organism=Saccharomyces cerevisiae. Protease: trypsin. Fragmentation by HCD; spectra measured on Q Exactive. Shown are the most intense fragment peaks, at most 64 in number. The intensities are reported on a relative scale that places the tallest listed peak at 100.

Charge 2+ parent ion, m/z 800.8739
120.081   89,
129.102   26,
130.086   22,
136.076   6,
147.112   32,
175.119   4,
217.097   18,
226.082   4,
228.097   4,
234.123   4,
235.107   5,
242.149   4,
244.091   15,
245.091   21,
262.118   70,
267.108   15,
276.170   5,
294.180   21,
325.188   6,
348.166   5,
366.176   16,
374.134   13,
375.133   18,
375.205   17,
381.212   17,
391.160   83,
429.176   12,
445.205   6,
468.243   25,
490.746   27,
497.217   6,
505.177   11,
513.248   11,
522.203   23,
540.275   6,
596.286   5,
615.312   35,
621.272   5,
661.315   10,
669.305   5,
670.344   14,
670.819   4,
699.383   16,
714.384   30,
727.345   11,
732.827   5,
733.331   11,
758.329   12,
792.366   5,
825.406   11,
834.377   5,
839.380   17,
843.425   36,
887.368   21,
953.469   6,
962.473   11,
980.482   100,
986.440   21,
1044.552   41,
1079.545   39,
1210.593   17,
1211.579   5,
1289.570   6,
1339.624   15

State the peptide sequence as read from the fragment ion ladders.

Converting the precursor at m/z 800.8739 (2+) to neutral mass gives 1599.733 Da.

Reading from the C-terminal end, the y series starts at water plus a proton (19.018):
y1 147.112: +128.094 = K
y2 294.180: +147.068 = F
y3 381.212: +87.032 = S
y4 468.243: +87.031 = S
y5 615.312: +147.069 = F
y6 714.384: +99.072 = V
y7 843.425: +129.041 = E
y8 980.482: +137.057 = H
y9 1079.545: +99.063 = V
y10 1210.593: +131.048 = M
y11 1339.624: +129.031 = E
Final y -> MH+: 261.12 = possibly F + N (order not shown)

b ladder, read from the N-terminal end, beginning with a proton (1.007):
b2 262.118: +261.111 = possibly F + N (order not shown)
b3 391.160: +129.042 = E
b4 522.203: +131.043 = M
b5 621.272: +99.069 = V
b6 758.329: +137.057 = H
b7 887.368: +129.039 = E
b8 986.440: +99.072 = V

Result: [gap 261.111]EMVHEVFSSFK, incomplete where a mass is shown.

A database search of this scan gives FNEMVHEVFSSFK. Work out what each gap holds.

261.111 Da is FN, whose residues add up to 261.111.
Calculated mass 1599.739 Da; observed 1599.733 Da.

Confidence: confident, 99%
Ions assigned: 120.081 is imm. F; 129.102 is y1-H2O; 130.086 is y1-NH3; 147.112 is y1; 217.097 is FS-H2O internal; 226.082 is NE-H2O internal; 234.123 is a2; 235.107 is FS internal; 244.091 is NE internal; 245.091 is b2-NH3; 262.118 is b2; 267.108 is HE internal; 276.170 is y2-H2O; 294.180 is y2; 348.166 is VHE-H2O internal; 366.176 is VHE internal; 374.134 is b3-NH3; 375.133 is NEM internal; 381.212 is y3; 391.160 is b3; 468.243 is y4; 490.746 is y8++; 497.217 is EMVH internal; 505.177 is b4-NH3; 513.248 is HEVF internal; 522.203 is b4; 540.275 is y9++; 615.312 is y5; 621.272 is b5; 661.315 is y11-H2O++; 714.384 is y6; 727.345 is y12++; 758.329 is b6; 792.366 is precursor-NH3++; 825.406 is y7-H2O; 843.425 is y7; 887.368 is b7; 962.473 is y8-H2O; 980.482 is y8; 986.440 is b8; 1079.545 is y9; 1210.593 is y10; 1289.570 is b11-H2O; 1339.624 is y11